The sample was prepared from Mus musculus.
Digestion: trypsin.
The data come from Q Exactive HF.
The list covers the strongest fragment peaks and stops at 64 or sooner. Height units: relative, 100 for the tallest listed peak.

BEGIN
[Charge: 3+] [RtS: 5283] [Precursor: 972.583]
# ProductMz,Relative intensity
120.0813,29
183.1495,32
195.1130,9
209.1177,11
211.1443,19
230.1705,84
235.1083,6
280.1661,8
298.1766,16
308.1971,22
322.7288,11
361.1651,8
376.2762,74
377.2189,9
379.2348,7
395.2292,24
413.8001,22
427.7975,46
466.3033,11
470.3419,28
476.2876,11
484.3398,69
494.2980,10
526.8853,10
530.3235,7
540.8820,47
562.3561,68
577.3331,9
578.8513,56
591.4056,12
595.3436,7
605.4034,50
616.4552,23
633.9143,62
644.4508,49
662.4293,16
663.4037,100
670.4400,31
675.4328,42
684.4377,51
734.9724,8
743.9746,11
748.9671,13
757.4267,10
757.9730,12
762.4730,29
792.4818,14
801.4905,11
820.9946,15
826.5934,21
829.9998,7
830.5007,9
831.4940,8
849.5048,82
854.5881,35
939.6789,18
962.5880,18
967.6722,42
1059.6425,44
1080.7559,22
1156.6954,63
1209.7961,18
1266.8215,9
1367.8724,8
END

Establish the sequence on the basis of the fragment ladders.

In neutral form, the 3+ precursor at m/z 972.583 has a mass of 2914.727 Da.

y ions read from the C-terminal end; the starting point is water plus a proton (19.018):
y1 376.2762: +357.2584 = K(+229.16)
y2 562.3561: +186.0799 = W
y3 663.4037: +101.0476 = T
y4 762.4730: +99.0693 = V
y5 849.5048: +87.0318 = S
y6 962.5880: +113.0832 = L/I
y7 1059.6425: +97.0545 = P
y8 1156.6954: +97.0529 = P
Gap between the last y ion and the whole peptide (MH+): 1759.04 = a gap, not read here

Start at 1.007 (a proton) and follow the b series from the N-terminus:
b2 644.4508: +643.4435 = possibly G + K(+229.16), after taking off the terminal +229.16
b4 854.5881: +210.1373 = possibly L/I + P
b5 967.6722: +113.0841 = L/I
b6 1080.7559: +113.0837 = L/I
b7 1209.7961: +129.0402 = E
b8 1266.8215: +57.0254 = G
b9 1367.8724: +101.0509 = T

Across the two ladders, b 1367.8724 to the complement of y 1156.6954: 392.17 = a gap, not read here

Combined: <gap 643.4435><gap 210.1373>LLEGT<gap 392.17>PPLSVTWK(+229.16). These steps give only the mass of each gap. L = Leu or Ile.

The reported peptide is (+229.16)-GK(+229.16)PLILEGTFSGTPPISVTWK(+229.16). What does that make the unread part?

643.4435: (+229.16)-GK(+229.16), 643.442 by calculation
210.1373: PL, 210.137 by calculation
392.17: FSGT, 392.170 by calculation
Its calculated mass is 2914.714 Da, and the precursor gives 2914.727.

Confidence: high
Fragment matches: 120.0813 = imm F | 183.1495 = internal PL-CO | 195.1130 = internal PP | 211.1443 = internal PL | 230.1705 = cleaved tag | 235.1083 = internal FS | 280.1661 = internal PIS-H2O | 298.1766 = internal PIS | 308.1971 = internal PPI | 322.7288 = b2^2 | 376.2762 = y1 | 395.2292 = internal PPIS | 427.7975 = b4^2 | 484.3398 = b5^2 | 494.2980 = internal PPISV | 530.3235 = y7^2 | 540.8820 = b6^2 | 562.3561 = y2 | 578.8513 = y8^2 | 595.3436 = internal PPISVT | 605.4034 = b7^2 | 616.4552 = a2 | 633.9143 = b8^2 | 644.4508 = b2 | 663.4037 = y3 | 675.4328 = b9-H2O^2 | 684.4377 = b9^2 | 748.9671 = b10-H2O^2 | 757.9730 = b10^2 | 762.4730 = y4 | 792.4818 = b11-H2O^2 | 801.4905 = b11^2 | 820.9946 = b12-H2O^2 | 826.5934 = a4 | 829.9998 = b12^2 | 830.5007 = b12^2 M+1 | 831.4940 = y5-H2O | 849.5048 = y5 | 854.5881 = b4 | 939.6789 = a5 | 962.5880 = y6 | 967.6722 = b5 | 1059.6425 = y7 | 1080.7559 = b6 | 1156.6954 = y8 | 1209.7961 = b7 | 1266.8215 = b8 | 1367.8724 = b9